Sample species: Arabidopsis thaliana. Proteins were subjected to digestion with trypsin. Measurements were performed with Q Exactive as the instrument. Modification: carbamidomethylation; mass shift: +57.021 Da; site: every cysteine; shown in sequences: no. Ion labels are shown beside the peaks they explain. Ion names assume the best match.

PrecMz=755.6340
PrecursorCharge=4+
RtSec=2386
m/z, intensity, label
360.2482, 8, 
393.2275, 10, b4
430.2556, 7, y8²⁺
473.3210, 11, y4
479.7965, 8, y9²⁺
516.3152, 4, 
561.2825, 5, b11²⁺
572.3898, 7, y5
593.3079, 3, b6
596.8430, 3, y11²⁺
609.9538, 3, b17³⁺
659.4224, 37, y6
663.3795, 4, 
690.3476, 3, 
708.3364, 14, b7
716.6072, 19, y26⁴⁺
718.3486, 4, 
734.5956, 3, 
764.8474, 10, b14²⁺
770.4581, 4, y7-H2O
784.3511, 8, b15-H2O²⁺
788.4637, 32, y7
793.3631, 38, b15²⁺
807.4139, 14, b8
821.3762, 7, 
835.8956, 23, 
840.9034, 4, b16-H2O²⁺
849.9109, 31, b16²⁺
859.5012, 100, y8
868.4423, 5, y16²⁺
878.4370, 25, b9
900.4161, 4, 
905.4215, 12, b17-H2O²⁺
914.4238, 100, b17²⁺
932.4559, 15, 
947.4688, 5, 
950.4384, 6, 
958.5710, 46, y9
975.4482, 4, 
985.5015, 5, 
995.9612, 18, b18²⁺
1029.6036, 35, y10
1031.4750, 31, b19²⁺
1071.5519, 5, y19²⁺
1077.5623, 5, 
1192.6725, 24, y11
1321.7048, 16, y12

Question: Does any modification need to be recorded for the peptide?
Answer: Modifications to report: none.

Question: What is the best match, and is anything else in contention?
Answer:
1. GVHVAEDVAKDYEDGLEYAVAESVIGKR: confident